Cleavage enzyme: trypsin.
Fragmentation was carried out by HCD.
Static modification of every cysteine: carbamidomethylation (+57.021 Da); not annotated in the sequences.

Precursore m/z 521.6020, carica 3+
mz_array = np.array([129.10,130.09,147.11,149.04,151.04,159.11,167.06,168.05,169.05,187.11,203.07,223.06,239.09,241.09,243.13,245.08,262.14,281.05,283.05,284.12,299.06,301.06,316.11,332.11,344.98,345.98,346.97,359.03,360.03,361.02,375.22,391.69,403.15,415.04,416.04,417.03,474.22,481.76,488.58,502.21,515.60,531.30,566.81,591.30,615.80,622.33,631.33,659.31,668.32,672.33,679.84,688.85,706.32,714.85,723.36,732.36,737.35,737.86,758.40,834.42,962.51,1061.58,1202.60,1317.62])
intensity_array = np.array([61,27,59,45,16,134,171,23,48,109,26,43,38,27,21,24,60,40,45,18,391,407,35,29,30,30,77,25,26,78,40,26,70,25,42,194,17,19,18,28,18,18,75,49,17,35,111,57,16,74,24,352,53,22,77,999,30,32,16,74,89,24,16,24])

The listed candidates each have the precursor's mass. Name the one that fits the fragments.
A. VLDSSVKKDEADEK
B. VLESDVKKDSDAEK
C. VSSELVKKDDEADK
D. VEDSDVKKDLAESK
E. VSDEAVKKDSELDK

Select E (VSDEAVKKDSELDK). The counts of b and y ions that match are 2 for A, 2 for B, 5 for C, 3 for D and 16 for E.

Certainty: 99%
Marked peaks: 129.10 = y1-H2O+; 130.09 = y1-NH3+; 147.11 = y1+; 159.11 = a2+; 187.11 = b2+; 203.07 = internal-SD; 243.13 = internal-EL; 245.08 = internal-DE; 262.14 = y2+; 284.12 = b3-H2O+; 316.11 = internal-DEA; 332.11 = internal-SDE; 375.22 = y3+; 403.15 = internal-SDEA; 474.22 = a5+; 481.76 = y8++; 488.58 = y13+++; 502.21 = b5+; 515.60 = p-H2O+++; 531.30 = y9++; 566.81 = y10++; 591.30 = y5+; 622.33 = y11-H2O++; 631.33 = y11++; 679.84 = y12-H2O++; 688.85 = y12++; 706.32 = y6+; 723.36 = y13-H2O++; 732.36 = y13++; 834.42 = y7+; 962.51 = y8+; 1061.58 = y9+